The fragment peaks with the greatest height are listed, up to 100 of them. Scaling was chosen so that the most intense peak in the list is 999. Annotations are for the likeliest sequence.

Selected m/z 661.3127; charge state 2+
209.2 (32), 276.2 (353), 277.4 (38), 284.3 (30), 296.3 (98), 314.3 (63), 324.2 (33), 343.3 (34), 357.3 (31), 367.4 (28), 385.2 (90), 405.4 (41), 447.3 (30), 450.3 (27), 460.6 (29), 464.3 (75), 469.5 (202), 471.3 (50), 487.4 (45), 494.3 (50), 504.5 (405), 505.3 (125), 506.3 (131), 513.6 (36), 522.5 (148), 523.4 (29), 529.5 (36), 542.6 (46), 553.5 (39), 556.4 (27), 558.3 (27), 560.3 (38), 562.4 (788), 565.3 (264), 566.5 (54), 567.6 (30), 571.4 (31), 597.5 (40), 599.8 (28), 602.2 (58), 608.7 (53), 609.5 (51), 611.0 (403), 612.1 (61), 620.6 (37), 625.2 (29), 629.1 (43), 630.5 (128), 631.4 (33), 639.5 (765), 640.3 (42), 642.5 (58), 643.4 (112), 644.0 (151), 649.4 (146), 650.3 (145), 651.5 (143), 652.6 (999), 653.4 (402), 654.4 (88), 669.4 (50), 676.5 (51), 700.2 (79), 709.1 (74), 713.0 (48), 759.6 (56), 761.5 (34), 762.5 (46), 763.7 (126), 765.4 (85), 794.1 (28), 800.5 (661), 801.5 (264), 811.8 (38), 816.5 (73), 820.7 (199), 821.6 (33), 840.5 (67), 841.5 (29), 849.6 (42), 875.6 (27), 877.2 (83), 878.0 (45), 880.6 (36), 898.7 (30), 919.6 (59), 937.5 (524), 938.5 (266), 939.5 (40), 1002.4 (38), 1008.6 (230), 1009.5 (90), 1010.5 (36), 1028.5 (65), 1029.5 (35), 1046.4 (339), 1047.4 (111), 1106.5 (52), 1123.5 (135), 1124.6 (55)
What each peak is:
- y2+ +TR, 276.2
- y3+ +E, 405.4
- y4+ +T, 506.3
- y5+ +F, 653.4
- y6+ +F, 800.5
- y7+ +H, 937.5
- y7++, 469.5
- y8+ +A, 1008.6
- y9+ +D, 1123.5
- y9++, 562.4
- y10++ +P, 611.0
- b3+ +TPD, 314.3
- b4+ +A, 385.2
- b6+ +HF, 669.4
- b7+ +F, 816.5
- b9+ +TE, 1046.4
- y9-NH3+, 1106.5
- b3-H2O+, 296.3
- b9-H2O+, 1028.5
- a4+, 357.3
- parent-H2O++, 652.6
- y5+ M+1, 654.4
- y6+ M+1, 801.5
- y7+ M+1, 938.5
- y8+ M+1, 1009.5
- b9-H2O+ M+1, 1029.5
- b9+ M+1, 1047.4
- y9+ M+1, 1124.6
Hits: {"TPDAHFFTETR": 0.99}
Modified residues: none; Calculated monoisotopic mass: 1320.6099 Da; Error: +0.7 ppm; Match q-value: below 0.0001; Residues the ladder does not order: T10-R11

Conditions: The study's record names Bathymodiolus thermophilus and Bathymodiolus azoricus. Recorded for this sample: material: gill tissue. The proteins were cleaved with trypsin. Fragment tolerance: 0.5 m/z.